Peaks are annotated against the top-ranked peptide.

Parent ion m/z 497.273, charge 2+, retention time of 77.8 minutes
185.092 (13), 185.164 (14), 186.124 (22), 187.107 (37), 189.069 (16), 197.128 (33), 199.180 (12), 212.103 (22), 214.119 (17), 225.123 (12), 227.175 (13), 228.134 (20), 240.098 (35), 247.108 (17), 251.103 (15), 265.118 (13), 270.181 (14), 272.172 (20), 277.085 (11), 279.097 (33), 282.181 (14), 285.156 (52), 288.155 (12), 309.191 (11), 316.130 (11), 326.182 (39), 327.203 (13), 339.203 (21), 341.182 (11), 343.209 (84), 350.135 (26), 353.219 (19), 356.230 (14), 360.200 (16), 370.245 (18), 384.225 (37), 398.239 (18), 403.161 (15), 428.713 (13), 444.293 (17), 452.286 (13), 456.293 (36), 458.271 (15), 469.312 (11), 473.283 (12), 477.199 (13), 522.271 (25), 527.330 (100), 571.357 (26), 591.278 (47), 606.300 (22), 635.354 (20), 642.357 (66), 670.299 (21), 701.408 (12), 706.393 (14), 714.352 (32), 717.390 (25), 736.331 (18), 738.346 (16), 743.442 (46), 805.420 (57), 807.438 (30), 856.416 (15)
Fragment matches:
  522.27 y4
  635.35 y5
  706.39 y6
  807.44 y7
  187.11 b2
  288.16 b3
  458.27 y4-CH4SO
  571.36 y5-CH4SO
  743.44 y7-CH4SO
  341.18 b4-H2O
Peptide call: SVTALSIM[+15.9949]R (0.90)
Modifications: oxidation on M8; Molecular formula: C41H76N12O14S; Theoretical neutral mass: 992.5325 Da; Backbone bonds with an ion: 4 of 8; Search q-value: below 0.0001; From protein: Peptide ABC transporter, ATP-binding protein (CT0655, Q8KEN2); Measured neutral mass: 992.531 Da; Order taken from the database: S1-V2, S6-R9
Probably mixed in: GMYDAIPAR [z=2] - b2 189.07, y3 343.21, y4 456.29, y5 527.33, y6 642.36, y7 805.42

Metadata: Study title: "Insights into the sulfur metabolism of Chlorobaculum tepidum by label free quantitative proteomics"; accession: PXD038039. Sample source (organism): Chlorobaculum tepidum TLS. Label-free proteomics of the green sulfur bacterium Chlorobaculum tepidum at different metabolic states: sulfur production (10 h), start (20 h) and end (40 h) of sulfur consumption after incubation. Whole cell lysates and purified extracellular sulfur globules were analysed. Proteolysis was carried out with trypsin. Dissociation method: HCD.